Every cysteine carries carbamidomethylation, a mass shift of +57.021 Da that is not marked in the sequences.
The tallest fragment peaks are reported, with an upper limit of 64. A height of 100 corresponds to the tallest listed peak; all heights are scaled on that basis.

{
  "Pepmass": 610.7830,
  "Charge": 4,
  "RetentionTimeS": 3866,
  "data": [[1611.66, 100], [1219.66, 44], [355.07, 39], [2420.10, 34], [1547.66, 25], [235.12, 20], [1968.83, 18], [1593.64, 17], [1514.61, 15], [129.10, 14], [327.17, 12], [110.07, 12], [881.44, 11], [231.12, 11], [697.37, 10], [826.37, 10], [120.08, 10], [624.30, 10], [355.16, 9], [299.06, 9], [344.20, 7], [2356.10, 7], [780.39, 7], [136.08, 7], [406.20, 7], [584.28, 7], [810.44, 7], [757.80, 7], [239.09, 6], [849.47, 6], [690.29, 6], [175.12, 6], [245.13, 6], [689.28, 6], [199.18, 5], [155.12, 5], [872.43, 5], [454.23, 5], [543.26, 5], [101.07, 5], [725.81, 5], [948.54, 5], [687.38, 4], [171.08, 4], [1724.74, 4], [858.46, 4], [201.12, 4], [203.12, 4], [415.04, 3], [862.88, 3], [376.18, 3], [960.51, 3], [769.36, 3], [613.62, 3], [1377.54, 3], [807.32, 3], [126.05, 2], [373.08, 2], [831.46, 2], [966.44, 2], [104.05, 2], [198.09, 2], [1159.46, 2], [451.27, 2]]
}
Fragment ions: 1611.66 [y15]; 1547.66 [y15-64]; 1593.64 [y15-18]; 1514.61 [y14]; 110.07 [imm. H]; 697.37 [b7-18]; 826.37 [y8]; 355.16 [b4-17]; 344.20 [int VML]; 406.20 [y4]; 584.28 [b6-18]; 810.44 [b8-18]; 757.80 [y14^2]; 175.12 [y1]; 689.28 [y13^2]; 454.23 [b5-17]; 543.26 [y5]; 101.07 [a1]; 725.81 [y14-64^2]; 1724.74 [y16]; 862.88 [y16^2]; 376.18 [y7-18^2]; 769.36 [y7]; 1377.54 [y13]; 104.05 [imm. M]; 198.09 [b2-18]; 1159.46 [y11]
Peptide: QSGVVMLLPHSMEGM[+15.9949]GPEHSSGR with an M+1 precursor
Match confidence: 75%
Other possibilities: QSGVVMLLPHSM[+15.9949]EGMGPEHSSGR with an M+1 precursor, probability 10%

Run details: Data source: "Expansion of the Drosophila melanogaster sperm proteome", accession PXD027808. Origin (species): Drosophila melanogaster. Conditions of this sample: strain: w1118; material: sperm from seminal vesicles; time: 7 days old; medium: cornmeal medium. The digesting enzyme was trypsin. Spectra were acquired on Q Exactive.